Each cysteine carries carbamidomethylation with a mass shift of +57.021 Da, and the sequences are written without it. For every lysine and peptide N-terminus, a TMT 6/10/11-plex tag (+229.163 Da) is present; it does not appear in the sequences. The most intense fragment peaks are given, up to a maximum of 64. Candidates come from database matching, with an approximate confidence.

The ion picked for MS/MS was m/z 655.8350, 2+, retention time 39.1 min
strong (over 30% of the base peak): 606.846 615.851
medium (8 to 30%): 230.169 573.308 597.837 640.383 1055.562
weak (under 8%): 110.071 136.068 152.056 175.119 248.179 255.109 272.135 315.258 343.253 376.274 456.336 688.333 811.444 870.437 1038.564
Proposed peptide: LLS[Phospho]DNGINR [99%]
Modifications: phosphorylation on S3
Precursor mass error: -3.0 ppm
Share of listed intensity explained: 72%
Cleavages seen: 5 of 8
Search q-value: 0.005
Protein: Bromodomain and PHD finger-containing protein 3 (BRPF3, Q9ULD4)
Residues: 898-906
Order not fixed by the main ion series: N5-N8
Peak assignments:
175.119 → y1
230.169 → cleaved tag
272.135 → y2-NH3
315.258 → a1
343.253 → b1
456.336 → b2
573.308 → y5
606.846 → precursor-H3PO4++
640.383 → b4-H3PO4
688.333 → y6
811.444 → b6-H3PO4
870.437 → y8-H3PO4
1038.564 → b8-H3PO4

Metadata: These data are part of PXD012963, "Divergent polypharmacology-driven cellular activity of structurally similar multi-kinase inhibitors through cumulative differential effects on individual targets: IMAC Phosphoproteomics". Species sampled: Homo sapiens. Sample details: strain: NCI-H1155; material: cells; health: lung cancer cell line; dose: 1 µM; time: 3 h; extract: IMAC phosphopeptide enrichment; tmt channels: DMSO vehicle, foretinib, cabozantinib (duplicates each). Proteolytic enzyme: trypsin. For these measurements the instrument was Q Exactive.